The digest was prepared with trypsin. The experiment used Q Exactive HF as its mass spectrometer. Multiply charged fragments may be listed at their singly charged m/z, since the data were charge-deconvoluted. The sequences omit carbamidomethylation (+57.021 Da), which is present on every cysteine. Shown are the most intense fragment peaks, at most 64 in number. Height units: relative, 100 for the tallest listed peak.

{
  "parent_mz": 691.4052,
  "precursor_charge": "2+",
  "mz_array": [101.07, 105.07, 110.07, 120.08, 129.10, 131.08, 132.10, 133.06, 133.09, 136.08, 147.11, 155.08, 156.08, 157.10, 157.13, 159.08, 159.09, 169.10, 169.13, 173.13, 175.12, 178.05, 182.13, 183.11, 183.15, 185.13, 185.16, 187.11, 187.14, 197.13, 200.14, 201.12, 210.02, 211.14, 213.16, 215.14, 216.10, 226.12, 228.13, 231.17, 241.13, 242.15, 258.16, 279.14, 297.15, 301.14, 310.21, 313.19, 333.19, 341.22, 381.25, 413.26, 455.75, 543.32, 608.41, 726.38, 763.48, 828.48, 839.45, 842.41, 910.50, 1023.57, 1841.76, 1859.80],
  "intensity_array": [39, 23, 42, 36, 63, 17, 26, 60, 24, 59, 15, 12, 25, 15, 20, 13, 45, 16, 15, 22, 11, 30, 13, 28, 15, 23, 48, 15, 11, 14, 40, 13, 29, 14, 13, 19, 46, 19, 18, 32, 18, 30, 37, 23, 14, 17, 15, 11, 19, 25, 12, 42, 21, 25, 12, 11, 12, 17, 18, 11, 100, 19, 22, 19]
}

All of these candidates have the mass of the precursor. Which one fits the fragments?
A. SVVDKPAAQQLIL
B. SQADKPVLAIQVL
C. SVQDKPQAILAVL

B, that is, SQADKPVLAIQVL. Number of matched b and y ions: 2 for A, 8 for B and 3 for C.

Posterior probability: 0.99
Assigned peaks:
101.07 → Q immonium
132.10 → y1
213.16 → y2-H2O
216.10 → b2
231.17 → y2
341.22 → y3-H2O
455.75 → b9²⁺
726.38 → b7
839.45 → b8
910.50 → b9
1023.57 → b10